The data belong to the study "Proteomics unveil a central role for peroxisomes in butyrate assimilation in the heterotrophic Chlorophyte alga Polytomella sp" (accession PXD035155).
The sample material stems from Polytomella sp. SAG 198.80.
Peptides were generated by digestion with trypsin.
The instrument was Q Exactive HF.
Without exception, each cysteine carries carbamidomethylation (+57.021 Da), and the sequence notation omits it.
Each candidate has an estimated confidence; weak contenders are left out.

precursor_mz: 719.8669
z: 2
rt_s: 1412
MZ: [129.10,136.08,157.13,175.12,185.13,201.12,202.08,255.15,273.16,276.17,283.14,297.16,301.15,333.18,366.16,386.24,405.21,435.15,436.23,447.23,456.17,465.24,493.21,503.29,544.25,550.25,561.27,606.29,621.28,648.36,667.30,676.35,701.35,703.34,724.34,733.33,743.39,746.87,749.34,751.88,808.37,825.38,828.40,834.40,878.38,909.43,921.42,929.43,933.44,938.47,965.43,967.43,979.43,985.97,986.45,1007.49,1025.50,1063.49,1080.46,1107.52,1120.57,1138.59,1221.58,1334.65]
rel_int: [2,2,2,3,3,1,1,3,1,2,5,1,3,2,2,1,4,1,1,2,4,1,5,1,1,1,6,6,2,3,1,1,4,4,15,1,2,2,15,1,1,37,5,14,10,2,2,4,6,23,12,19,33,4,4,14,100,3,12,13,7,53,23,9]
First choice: GGSVISLTYNASNR
Probability correct: 99%
PTMs: none
Share of listed intensity explained: 52%
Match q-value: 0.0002
Precursor neutral mass: 1437.719 Da
Order not fixed by the main ion series: G1-S3, A11-N13
Peak identities:
136.08 → imm(Y)
175.12 → y1
201.12 → internal IS
202.08 → b3
273.16 → a4
283.14 → b4-H2O
301.15 → b4
447.23 → y4
544.25 → y5-NH3
561.27 → y5
724.34 → y6
825.38 → y7
938.47 → y8
1007.49 → y9-H2O
1025.50 → y9
1120.57 → y10-H2O
1138.59 → y10